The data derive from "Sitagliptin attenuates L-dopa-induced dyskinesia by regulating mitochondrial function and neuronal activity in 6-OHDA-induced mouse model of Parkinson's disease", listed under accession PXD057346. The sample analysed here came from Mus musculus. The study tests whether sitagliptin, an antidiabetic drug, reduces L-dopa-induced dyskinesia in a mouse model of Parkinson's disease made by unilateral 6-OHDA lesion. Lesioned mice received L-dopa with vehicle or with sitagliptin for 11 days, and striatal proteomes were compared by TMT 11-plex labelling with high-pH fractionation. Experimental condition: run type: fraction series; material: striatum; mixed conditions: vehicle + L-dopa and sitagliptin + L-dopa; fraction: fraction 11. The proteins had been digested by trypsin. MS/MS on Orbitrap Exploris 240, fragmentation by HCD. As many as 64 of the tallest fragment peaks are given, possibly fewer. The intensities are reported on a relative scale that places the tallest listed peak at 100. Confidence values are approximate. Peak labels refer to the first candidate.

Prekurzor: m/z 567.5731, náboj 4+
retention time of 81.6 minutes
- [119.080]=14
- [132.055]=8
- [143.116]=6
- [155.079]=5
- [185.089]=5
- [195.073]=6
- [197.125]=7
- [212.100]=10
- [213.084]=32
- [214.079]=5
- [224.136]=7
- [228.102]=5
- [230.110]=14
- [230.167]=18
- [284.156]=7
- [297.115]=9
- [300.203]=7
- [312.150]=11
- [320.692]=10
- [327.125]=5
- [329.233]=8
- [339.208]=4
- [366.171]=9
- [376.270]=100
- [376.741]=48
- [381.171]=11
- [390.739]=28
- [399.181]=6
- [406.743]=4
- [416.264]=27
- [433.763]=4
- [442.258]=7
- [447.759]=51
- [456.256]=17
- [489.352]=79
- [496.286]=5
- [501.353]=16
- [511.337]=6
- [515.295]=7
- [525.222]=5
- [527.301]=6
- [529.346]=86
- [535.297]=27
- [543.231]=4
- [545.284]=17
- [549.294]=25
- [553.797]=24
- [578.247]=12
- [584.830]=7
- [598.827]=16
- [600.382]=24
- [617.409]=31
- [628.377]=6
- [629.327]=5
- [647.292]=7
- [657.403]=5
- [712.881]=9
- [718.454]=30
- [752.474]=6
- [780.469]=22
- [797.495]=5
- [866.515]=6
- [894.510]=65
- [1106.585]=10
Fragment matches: y1 +K(+229.16) 376.270, y2 +I 489.352, y3 +Q 617.409, y4 +T 718.454, b1 +(+229.16)-V 329.233, b2 +S 416.264, b3 +L 529.346, b6 +PT(-18.01)A 780.469, b7 +N 894.510, b9 +PD 1106.585, y3-NH3 600.382, b3-H2O 511.337, a3 501.353, a6 752.474, a7 866.515, internal-T(-18.01)A 155.079, internal-PD-CO 185.089, internal-NP 212.100, internal-PD 213.084, internal-TQ 230.110, internal-PDV 312.150, internal-NPD 327.125, internal-PT(-18.01)AN 366.171, internal-PDVS 399.181, internal-PDVSSG 543.231, internal-PT(-18.01)ANPD 578.247, tag ion 230.167
Peptide: (+229.16)-VSLPT(-18.01)ANPDVSSGITQIK(+229.16) [0.85] / something unlisted [0.15]
Mods: a TMT 6/10/11-plex tag on the N-terminus, dehydration on T5 and a TMT 6/10/11-plex tag on K18; Molecular formula: C95[13C]8H173N23[15N]2O31; Monoisotopic mass: 2266.2938 Da; Intensity explained: 59%; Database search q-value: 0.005; Protein: Metabotropic glycine receptor (Gpr158, Q8C419); Residues: 975-992; Protein's organism: Mus musculus; Measured neutral mass: 2266.263 Da; Order taken from the database: P4-A6, P8-D9, V10-I14